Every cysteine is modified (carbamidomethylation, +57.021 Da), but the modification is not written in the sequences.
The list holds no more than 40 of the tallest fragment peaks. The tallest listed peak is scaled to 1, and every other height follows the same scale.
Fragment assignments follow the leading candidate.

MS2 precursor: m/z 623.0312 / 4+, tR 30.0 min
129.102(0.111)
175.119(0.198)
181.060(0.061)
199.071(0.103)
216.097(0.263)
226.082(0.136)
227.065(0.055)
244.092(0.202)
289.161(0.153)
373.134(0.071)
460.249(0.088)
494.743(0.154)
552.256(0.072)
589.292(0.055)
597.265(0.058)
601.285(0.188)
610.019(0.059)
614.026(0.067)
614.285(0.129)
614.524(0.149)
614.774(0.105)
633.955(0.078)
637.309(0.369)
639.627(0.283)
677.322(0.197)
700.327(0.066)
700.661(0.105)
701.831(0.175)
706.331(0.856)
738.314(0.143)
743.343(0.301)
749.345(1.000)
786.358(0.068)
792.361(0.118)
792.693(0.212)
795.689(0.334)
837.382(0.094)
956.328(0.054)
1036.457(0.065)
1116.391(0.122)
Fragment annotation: 175.119 is y1 | 460.249 is y4 | 589.292 is y5 | 494.743 is y8(2+) | 552.256 is y9(2+) | 637.309 is y11(2+) | 701.831 is y12(2+) | 601.285 is y15(3+) | 639.627 is y16(3+) | 677.322 is y17(3+) | 706.331 is y18(3+) | 749.345 is y19(3+) | 792.361 is y20(3+) | 244.092 is b2 | 373.134 is b3 | 700.327 is y6-18 | 226.082 is b2-18 | 227.065 is b2-17 | 216.097 is a2 | 792.693 is y20(3+) M+1
Putative peptide: NEESLDRNEEGLDRNEEGLDR 99%
Modifications: none | Formula: C97H157N33O44 | Precursor error: -4.2 ppm | Matched intensity: 67% | Backbone bonds with an ion: 13 of 20 | From protein: A-kinase anchor protein 1, mitochondrial (AKAP1, Q92667) | Residues: 306-326 | Species: Homo sapiens | Precursor neutral mass: 2488.096 Da | Order not fixed by the main ion series: R7-E9, G11-L12, R14-E16, G18-D20

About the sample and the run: Taxon: Homo sapiens. Fragmentation method: HCD.